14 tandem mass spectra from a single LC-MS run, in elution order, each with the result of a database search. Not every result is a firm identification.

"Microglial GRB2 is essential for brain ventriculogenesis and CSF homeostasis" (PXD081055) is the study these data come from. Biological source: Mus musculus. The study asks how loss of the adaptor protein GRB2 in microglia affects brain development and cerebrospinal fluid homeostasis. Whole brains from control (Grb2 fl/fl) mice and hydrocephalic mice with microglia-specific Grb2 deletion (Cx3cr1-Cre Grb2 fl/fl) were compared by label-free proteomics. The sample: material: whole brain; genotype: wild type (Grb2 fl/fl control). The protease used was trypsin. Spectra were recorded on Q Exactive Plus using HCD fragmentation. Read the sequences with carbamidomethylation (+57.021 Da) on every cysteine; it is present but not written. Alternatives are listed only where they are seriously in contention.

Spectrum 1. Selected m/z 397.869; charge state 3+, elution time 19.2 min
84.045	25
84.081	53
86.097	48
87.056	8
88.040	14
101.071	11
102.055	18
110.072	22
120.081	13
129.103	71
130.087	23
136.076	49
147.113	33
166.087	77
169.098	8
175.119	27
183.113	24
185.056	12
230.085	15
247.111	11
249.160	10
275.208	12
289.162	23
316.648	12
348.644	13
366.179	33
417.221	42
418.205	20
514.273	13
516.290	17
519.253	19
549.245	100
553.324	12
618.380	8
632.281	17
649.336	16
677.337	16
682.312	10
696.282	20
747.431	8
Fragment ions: -
Likeliest peptide: not identified
Precursor neutral mass: 1190.585 Da

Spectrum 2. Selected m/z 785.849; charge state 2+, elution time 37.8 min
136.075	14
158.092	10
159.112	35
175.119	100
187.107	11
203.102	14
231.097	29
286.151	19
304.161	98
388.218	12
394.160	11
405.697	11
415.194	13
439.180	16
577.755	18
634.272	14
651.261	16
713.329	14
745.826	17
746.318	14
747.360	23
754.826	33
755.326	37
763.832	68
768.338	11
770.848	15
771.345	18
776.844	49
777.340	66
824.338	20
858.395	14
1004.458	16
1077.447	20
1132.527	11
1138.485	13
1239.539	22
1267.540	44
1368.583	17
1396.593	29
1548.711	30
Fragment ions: -
Likeliest peptide: unknown
Precursor neutral mass: 1569.683 Da

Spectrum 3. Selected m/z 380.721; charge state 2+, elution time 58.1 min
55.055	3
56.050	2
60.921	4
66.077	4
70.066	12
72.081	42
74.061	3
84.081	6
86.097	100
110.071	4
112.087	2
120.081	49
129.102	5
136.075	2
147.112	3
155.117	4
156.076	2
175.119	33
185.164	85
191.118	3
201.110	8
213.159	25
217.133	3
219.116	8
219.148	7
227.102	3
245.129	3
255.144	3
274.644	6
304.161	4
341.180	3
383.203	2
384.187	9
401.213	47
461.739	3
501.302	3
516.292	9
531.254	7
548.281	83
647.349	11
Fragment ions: -
Likeliest peptide: no peptide assigned
Precursor neutral mass: 759.427 Da

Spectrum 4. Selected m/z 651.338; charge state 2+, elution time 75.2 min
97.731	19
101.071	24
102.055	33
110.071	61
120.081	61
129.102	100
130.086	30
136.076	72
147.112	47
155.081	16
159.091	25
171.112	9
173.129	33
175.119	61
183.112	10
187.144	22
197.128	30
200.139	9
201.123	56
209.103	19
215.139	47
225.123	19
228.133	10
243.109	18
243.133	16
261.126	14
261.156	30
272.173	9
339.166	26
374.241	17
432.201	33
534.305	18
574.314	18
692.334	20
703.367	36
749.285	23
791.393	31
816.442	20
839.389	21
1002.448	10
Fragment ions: -
Likeliest peptide: no confident match
Precursor neutral mass: 1300.661 Da

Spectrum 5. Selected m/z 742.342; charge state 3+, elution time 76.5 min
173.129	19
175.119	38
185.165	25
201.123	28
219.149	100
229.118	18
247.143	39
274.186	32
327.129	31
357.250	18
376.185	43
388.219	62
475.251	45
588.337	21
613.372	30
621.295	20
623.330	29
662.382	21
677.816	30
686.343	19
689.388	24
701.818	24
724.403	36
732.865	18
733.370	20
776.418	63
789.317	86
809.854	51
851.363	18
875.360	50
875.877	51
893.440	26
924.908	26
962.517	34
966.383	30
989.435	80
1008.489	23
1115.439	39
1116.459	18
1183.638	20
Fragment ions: -
Likeliest peptide: unassigned
Precursor neutral mass: 2224.004 Da

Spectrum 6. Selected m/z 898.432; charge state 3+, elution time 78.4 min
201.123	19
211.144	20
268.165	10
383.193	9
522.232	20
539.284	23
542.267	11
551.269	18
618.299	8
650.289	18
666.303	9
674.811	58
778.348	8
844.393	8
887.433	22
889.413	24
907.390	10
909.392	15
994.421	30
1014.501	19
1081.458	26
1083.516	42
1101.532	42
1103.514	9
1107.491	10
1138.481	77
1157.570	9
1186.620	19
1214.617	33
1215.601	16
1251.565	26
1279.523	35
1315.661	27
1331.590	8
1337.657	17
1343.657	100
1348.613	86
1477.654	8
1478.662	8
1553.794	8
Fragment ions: -
Likeliest peptide: no confident match
Precursor neutral mass: 2692.274 Da

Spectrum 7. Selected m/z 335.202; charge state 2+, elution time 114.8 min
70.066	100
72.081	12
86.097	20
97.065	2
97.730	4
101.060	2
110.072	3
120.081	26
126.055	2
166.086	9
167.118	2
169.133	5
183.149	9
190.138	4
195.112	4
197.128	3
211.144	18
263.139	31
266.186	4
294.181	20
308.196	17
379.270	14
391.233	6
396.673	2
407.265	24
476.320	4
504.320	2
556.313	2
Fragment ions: -
Likeliest peptide: none found
Precursor neutral mass: 668.389 Da

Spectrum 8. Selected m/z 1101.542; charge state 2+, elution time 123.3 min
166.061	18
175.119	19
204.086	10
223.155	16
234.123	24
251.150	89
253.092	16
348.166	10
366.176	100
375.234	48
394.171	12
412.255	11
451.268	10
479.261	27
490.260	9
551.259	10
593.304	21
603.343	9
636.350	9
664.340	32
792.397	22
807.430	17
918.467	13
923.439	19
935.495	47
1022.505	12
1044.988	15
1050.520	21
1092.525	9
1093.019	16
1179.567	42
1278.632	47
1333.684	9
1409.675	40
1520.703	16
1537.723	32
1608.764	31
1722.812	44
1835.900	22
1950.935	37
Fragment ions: -
Likeliest peptide: unknown
Precursor neutral mass: 2201.069 Da

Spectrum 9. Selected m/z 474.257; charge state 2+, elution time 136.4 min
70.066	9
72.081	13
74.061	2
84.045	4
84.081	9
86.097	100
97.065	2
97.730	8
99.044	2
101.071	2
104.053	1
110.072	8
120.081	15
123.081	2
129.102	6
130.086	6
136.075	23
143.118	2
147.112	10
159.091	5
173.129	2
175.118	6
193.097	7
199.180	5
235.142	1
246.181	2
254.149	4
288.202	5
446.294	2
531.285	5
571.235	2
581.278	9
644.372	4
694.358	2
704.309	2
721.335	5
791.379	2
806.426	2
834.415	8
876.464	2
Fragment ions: -
Likeliest peptide: no reliable match
Precursor neutral mass: 946.499 Da

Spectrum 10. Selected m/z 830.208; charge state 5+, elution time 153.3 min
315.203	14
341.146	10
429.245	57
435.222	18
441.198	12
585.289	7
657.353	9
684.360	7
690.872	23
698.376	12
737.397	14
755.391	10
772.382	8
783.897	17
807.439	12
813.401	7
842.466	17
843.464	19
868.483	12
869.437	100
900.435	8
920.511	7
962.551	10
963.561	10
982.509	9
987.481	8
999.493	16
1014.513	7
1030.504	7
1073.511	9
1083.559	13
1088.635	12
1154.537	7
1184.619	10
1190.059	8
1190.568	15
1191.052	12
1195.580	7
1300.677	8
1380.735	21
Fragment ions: -
Likeliest peptide: unknown
Precursor neutral mass: 4146.004 Da

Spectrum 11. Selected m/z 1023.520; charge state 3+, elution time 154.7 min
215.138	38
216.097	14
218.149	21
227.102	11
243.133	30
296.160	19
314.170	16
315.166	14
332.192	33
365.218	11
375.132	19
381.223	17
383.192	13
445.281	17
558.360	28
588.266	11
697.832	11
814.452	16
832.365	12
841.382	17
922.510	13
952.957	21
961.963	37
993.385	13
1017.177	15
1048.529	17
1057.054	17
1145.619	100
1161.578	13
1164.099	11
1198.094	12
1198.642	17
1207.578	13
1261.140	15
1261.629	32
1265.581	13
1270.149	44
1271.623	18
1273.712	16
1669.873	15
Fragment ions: 332.192: y6-NH3++, 375.132: b3, 381.223: y3, 922.510: y9, 1198.642: y11, 1669.873: y15
Likeliest peptide: MENVTVLGEDVIVNDELYLNGASVLPHK
Estimated probability: 60%
Alternative assignments: none
Precursor neutral mass: 3067.538 Da

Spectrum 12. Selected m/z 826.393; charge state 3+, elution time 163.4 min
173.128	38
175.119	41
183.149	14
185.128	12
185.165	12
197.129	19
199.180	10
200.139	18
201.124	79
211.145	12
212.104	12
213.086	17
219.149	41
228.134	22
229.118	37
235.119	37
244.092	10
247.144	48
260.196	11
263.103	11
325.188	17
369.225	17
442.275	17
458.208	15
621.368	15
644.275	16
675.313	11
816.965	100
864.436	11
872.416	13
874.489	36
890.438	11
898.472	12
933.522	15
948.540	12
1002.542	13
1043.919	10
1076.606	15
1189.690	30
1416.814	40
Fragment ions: -
Likeliest peptide: no peptide assigned
Precursor neutral mass: 2476.157 Da

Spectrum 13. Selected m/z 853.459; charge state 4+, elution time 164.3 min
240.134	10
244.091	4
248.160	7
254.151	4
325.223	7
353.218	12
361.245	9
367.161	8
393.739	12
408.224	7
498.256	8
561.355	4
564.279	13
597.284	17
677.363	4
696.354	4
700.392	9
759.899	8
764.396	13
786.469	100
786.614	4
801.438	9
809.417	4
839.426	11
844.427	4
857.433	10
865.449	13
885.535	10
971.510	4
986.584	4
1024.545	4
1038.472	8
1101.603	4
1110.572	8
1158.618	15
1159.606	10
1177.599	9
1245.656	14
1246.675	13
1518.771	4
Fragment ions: -
Likeliest peptide: unidentified
Precursor neutral mass: 3409.807 Da

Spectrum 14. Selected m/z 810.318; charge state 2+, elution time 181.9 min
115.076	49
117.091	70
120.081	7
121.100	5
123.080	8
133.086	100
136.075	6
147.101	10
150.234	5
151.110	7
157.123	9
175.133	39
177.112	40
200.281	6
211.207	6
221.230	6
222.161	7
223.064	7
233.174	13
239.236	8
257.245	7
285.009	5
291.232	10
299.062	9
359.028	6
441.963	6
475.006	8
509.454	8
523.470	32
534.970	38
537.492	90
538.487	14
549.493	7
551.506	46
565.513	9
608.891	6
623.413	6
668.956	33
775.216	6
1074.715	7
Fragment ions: -
Likeliest peptide: no confident match
Precursor neutral mass: 1618.621 Da